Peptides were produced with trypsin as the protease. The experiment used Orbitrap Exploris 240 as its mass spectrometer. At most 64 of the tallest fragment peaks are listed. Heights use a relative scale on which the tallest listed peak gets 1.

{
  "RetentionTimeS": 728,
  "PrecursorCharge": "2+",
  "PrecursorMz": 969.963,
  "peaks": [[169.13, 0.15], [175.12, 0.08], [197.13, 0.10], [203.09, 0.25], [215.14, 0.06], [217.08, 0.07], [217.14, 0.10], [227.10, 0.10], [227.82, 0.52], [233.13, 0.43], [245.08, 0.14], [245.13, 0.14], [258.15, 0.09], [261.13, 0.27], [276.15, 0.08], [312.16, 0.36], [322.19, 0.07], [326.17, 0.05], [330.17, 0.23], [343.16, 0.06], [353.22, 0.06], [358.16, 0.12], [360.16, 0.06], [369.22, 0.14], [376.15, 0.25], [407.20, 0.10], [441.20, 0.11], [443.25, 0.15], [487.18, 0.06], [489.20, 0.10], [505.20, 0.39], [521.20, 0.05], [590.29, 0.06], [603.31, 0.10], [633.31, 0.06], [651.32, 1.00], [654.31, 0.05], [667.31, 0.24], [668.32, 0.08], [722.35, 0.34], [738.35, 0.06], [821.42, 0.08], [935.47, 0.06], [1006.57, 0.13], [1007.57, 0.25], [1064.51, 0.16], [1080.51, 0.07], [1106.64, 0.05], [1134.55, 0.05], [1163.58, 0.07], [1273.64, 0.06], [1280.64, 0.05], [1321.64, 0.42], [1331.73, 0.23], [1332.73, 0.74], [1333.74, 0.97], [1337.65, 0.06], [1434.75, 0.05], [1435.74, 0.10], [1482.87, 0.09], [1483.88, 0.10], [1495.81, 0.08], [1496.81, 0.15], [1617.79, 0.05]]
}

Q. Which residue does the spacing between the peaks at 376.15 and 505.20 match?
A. The residue mass of glutamate (E) is 129.04, which matches the gap of 129.05.

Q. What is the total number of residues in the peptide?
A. Residues: 17.

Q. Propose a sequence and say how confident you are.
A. M(ox)LDEIGTVENVAPFMEK
Match probability: 0.99

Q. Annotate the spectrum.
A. b_2-CH4SO (197.13), a_2 (233.13), y_2-H2O (258.15), b_2 (261.13), y_2 (276.15), b_3-CH4SO (312.16), internal-TVE (330.17), internal-VEN (343.16), internal-LDE (358.16), b_3 (376.15), y_3 (407.20), b_4-CH4SO (441.20), b_4-H2O (487.18), b_4 (505.20), y_5-H2O (633.31), y_5 (651.32), y_6 (722.35), y_7 (821.42), y_8 (935.47), y_9 (1064.51), y_10 (1163.58), y_12 (1321.64)